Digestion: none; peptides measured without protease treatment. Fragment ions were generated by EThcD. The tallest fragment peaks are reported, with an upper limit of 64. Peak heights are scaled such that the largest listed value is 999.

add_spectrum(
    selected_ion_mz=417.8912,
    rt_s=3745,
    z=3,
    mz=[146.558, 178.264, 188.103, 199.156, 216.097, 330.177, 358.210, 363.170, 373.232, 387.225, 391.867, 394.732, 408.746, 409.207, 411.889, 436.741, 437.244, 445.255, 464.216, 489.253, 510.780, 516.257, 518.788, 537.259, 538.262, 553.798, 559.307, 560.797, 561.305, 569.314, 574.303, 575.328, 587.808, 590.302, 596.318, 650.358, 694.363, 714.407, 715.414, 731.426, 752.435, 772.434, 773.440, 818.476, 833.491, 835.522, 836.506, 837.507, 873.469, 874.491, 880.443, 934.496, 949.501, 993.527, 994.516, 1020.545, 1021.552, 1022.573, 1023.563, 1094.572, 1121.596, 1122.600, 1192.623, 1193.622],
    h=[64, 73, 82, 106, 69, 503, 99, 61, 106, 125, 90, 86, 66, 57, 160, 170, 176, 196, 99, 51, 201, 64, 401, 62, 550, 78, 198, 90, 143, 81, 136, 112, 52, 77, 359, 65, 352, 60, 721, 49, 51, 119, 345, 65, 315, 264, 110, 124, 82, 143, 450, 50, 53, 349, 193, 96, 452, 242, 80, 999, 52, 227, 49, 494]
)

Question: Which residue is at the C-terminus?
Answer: The residue is arginine (R).

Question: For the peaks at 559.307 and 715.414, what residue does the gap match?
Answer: Measured gap 156.107 versus residue mass 156.101: a match to arginine (R).

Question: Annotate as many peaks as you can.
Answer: 575.328 [y4+], 731.426 [y5+], 394.732 [y6++], 445.255 [y7++], 518.788 [y8++], 569.314 [y9++], 373.232 [z3+], 559.307 [z4+], 715.414 [z5+], 358.210 [z5++], 772.434 [z6+], 437.244 [z7++], 1020.545 [z8+], 510.780 [z8++], 1121.596 [z9+], 561.305 [z9++], 216.097 [b2+], 363.170 [b3+], 464.216 [b4+], 538.262 [c5+], 694.363 [c6+], 880.443 [c7+], 993.527 [c8+], 1094.572 [c9+], 714.407 [y5-NH3+], 436.741 [y7-NH3++], 560.797 [y9-NH3++], 773.440 [z6+H+], 874.491 [z7+H+], 1021.552 [z8+H+], 1122.600 [z9+H+], 188.103 [a2+], 411.889 [prec-H2O+++]

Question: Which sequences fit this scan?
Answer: NTFTGRWLTR
Probability: 99%

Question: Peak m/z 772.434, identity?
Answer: m/z 772.434 corresponds to z6+, i.e. the last 6 residues (GRWLTR), charge 1+.

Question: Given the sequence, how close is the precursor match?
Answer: The error is -0.2 ppm, given a calculated m/z of 417.8913.